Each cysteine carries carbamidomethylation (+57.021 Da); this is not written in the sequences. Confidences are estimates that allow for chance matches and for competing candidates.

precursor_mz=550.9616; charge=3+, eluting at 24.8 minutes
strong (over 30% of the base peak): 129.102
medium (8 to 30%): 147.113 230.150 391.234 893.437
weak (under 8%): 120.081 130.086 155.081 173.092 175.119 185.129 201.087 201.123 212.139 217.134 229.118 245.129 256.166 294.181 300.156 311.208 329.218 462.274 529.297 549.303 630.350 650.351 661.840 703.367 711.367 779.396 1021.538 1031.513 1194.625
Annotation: 147.113: y1; 294.181: y2; 391.234: y3; 462.274: y4; 549.303: y5; 650.351: y6; 779.396: y7; 893.437: y8; 1021.538: y9; 711.367: y13 2+; 230.150: b2; 329.218: b3; 529.297: b5; 630.350: b6; 129.102: y1-H2O; 130.086: y1-NH3; 212.139: b2-H2O; 311.208: b3-H2O; 155.081: int. AT-H2O; 173.092: int. AT; 201.087: int. EA; 201.123: int. VE-CO; 217.134: int. PF-CO; 229.118: int. VE; 245.129: int. PF; 300.156: int. VEA; 120.081: F immonium
Matches:
  TKVEATKNETSAPFK [secure, 99%]
Molecular formula: C72H119N19O25
Theoretical neutral mass: 1649.8625 Da
Precursor error: +0.3 ppm
Explained intensity: 94%
Cleavages seen: 12 of 14
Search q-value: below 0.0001
Species: Homo sapiens
Observed mass: 1649.863 Da
Residues the ladder does not order: T1-K2, E4-A5

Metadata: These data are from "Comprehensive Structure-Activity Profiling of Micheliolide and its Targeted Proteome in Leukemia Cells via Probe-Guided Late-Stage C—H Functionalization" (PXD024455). The specimen is from Homo sapiens. Proteolysis was carried out with trypsin. For these measurements the instrument was Q Exactive Plus and fragmentation was done by HCD.